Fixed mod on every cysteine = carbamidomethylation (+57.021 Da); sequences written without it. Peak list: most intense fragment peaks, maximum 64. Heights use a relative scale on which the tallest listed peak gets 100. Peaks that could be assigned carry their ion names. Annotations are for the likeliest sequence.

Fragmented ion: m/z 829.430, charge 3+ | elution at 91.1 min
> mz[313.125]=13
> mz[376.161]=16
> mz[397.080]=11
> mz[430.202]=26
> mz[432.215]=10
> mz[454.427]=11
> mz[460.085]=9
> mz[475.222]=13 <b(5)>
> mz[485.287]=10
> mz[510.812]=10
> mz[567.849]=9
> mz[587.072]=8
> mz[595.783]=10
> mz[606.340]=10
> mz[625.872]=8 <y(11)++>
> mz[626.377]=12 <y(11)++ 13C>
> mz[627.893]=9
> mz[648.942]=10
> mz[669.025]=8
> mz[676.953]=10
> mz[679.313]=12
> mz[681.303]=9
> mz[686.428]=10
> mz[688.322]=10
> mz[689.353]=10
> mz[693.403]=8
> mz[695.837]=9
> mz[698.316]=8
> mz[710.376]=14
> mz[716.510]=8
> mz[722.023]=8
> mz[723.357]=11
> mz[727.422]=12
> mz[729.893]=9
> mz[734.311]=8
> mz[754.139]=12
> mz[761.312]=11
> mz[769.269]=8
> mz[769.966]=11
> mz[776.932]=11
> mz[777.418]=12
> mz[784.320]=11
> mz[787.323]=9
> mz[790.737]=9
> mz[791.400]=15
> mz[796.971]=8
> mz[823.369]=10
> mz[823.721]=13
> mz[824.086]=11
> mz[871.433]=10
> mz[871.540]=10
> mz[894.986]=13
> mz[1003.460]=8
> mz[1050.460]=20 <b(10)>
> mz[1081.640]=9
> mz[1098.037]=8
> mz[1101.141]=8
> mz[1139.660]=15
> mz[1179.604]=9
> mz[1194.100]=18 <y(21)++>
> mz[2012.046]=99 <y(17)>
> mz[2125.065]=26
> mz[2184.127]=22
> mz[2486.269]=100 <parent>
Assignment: VGFGNPEGEYWLGLENIHLLTK (60%)

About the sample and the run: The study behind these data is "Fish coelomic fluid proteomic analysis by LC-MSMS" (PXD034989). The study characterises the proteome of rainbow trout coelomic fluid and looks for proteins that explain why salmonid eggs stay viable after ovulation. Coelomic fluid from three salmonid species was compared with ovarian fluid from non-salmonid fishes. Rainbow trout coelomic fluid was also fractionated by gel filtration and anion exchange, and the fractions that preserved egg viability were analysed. Peptides were produced with trypsin as the protease. The instrument was timsTOF Pro.